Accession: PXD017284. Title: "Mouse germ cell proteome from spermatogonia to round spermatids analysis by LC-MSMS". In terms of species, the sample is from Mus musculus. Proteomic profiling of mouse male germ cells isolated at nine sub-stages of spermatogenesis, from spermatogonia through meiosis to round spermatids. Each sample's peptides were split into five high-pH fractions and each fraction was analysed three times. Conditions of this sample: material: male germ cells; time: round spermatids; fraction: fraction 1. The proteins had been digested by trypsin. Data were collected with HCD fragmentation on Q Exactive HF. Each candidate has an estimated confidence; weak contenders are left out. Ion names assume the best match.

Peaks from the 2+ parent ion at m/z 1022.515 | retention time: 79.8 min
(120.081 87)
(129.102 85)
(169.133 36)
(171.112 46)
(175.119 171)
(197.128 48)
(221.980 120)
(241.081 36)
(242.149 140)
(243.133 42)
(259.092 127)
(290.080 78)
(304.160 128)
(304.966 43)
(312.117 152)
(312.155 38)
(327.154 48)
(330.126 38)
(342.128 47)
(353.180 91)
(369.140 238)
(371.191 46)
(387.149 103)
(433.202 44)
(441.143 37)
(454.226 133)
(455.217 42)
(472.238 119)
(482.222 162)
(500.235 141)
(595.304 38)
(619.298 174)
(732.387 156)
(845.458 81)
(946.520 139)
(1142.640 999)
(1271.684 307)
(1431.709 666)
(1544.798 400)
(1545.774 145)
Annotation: y10 = 1142.640; y12 = 1431.709; y13 = 1544.798; y11 = 1271.684; b4-H2O = 369.140; y5 = 619.298; y1 = 175.119; b5-H2O = 482.222; y6 = 732.387; b3-H2O = 312.117; b5 = 500.235; int. AGL = 242.149; y8 = 946.520; y2 = 304.160; b2 = 259.092; a5 = 472.238; b4 = 387.149; y7 = 845.458; int. C[Carbamidomethyl]E = 290.080; int. PV = 197.128; int. GL = 171.112; int. EAGL = 371.191; y3 = 433.202; b6-H2O = 595.304; b3 = 330.126; int. PV-CO = 169.133; b2-H2O = 241.081
Best hit: EEAGLLC[Carbamidomethyl]EPVTLLSVEER (0.99)
Chemical formula: C87H146N22O32S
Monoisotopic mass: 2043.0194 Da
Cleavages seen: 14 of 17
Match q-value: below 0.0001
Source protein: 8-oxo-dGDP phosphatase NUDT18 (Nudt18, Q3U2V3)
Protein positions: 94-111
Observed mass: 2043.015 Da